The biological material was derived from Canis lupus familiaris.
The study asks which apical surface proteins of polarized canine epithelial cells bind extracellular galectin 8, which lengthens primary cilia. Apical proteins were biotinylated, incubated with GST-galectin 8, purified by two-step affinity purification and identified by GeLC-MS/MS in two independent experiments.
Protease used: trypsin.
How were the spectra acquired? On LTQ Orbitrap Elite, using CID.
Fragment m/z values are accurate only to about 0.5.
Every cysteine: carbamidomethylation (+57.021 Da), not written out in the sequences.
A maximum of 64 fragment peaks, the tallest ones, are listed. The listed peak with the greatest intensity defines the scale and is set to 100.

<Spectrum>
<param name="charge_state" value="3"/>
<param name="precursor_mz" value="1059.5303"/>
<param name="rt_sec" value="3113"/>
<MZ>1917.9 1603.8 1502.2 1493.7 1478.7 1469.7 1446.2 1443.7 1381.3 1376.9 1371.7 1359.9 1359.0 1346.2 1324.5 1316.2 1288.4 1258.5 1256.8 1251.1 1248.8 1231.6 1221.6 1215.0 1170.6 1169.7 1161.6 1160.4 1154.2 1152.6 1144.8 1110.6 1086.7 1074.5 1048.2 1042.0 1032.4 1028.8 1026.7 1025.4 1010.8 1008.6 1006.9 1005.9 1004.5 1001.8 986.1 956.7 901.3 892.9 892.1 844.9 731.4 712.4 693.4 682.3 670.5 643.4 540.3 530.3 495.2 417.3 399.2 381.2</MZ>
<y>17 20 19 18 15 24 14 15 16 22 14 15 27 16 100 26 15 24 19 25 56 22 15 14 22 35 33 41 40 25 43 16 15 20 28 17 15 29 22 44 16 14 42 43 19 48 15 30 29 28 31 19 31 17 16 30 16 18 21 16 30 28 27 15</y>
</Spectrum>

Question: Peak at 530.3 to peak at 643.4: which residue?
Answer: For a gap of 113.1, the match is leucine or isoleucine (L/I), with residue mass 113.1.

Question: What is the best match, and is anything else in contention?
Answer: QTEELNKQVVSSSEQLQSCQTEIIELR (0.99)

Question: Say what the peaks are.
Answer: 399.2 -> y3-H2O+; 417.3 -> y3+; 530.3 -> y4+; 643.4 -> y5+; 844.9 -> b15++; 892.1 -> b16-H2O++; 901.3 -> b16++; 1001.8 -> y8+; 1004.5 -> y17++; 1008.6 -> b18++; 1152.6 -> b20++ or b10-NH3+; 1169.7 -> b10+; 1170.6 -> b10+ isotope; 1231.6 -> y21++ or y10-NH3+; 1248.8 -> y10+; 1256.8 -> b11+; 1258.5 -> b22-H2O++; 1324.5 -> b23++; 1371.7 -> b24-H2O++; 1376.9 -> y11+

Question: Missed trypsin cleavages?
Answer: 1 in total, after K7.

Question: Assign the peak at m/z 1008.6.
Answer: The identity of the m/z 1008.6 peak is b18++: the first 18 residues (QTEELNKQVVSSSEQLQS), charge 2+.

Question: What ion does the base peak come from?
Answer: The signal at m/z 1324.5 corresponds to b23++, namely the first 23 residues (QTEELNKQVVSSSEQLQSCQTEI), charge 2+.

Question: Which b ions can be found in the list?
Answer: b10, b11, b15, b16, b18 and b23.